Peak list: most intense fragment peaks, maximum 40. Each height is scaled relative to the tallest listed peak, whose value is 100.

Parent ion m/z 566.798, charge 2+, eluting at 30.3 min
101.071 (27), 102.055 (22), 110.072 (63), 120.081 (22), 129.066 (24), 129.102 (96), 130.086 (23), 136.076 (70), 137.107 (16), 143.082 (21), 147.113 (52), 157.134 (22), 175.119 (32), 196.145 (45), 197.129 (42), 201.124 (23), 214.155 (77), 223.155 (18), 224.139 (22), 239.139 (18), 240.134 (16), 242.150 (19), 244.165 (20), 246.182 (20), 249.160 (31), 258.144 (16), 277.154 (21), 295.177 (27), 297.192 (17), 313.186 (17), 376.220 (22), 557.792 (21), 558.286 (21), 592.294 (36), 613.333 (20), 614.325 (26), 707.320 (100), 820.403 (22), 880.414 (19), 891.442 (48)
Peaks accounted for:
147.113 → y1
376.220 → y3
592.294 → y5
707.320 → y6
820.403 → y7
891.442 → y8
242.150 → b2
313.186 → b3
129.102 → y1-H2O
130.086 → y1-NH3
258.144 → y2-NH3
224.139 → b2-H2O
295.177 → b3-H2O
101.071 → a1
214.155 → a2
557.792 → precursor-H2O++
558.286 → precursor-NH3++
102.055 → imm(E)
Putative peptide: QIAIN(+0.98)SETQK
Match probability: 99%
Chemical formula: C47H81N13O19 | Calculated monoisotopic mass: 1131.5772 Da

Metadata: This one is from Drosophila melanogaster. Digestion was done with trypsin. For these measurements the instrument was Q Exactive and fragmentation was done by HCD.